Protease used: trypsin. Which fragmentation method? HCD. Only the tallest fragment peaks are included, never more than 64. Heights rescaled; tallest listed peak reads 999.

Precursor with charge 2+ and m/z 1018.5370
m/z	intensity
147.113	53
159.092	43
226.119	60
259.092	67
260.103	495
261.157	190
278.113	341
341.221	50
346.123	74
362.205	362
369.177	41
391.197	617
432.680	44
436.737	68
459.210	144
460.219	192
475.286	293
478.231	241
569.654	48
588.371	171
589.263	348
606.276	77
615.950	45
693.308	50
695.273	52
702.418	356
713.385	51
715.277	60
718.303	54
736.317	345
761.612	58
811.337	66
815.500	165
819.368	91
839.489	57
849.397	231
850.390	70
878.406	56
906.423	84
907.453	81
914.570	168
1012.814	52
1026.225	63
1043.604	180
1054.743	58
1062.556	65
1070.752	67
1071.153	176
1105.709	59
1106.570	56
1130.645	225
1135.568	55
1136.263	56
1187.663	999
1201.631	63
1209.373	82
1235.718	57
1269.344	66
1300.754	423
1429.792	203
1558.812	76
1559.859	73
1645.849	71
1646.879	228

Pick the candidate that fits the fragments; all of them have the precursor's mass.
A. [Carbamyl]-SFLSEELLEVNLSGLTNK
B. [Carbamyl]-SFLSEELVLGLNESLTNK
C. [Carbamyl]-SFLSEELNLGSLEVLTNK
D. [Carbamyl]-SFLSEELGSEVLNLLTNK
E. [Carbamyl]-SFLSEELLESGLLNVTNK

Candidate D, [Carbamyl]-SFLSEELGSEVLNLLTNK. Ion matches (b and y): 14 for A, 14 for B, 14 for C, 21 for D and 13 for E.

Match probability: 0.99
Assigned peaks:
| m/z | ion |
|---|---|
| 1187.663 | y11 |
| 391.197 | b3 |
| 260.103 | b2-H2O |
| 1300.754 | y12 |
| 362.205 | y3 |
| 702.418 | y6 |
| 589.263 | b5-H2O |
| 736.317 | b6 |
| 278.113 | b2 |
| 475.286 | y4 |
| 478.231 | b4 |
| 849.397 | b7 |
| 1130.645 | y10 |
| 1429.792 | y13 |
| 460.219 | b4-H2O |
| 261.157 | y2 |
| 1043.604 | y9 |
| 588.371 | y5 |
| 914.570 | y8 |
| 815.500 | y7 |
| 459.210 | int LSEE |
| 906.423 | b8 |
| 1558.812 | y14 |
| 346.123 | int SEE |
| 1645.849 | y15 |
| 259.092 | int EE |
| 718.303 | b6-H2O |
| 147.113 | y1 |
| 341.221 | int LNL |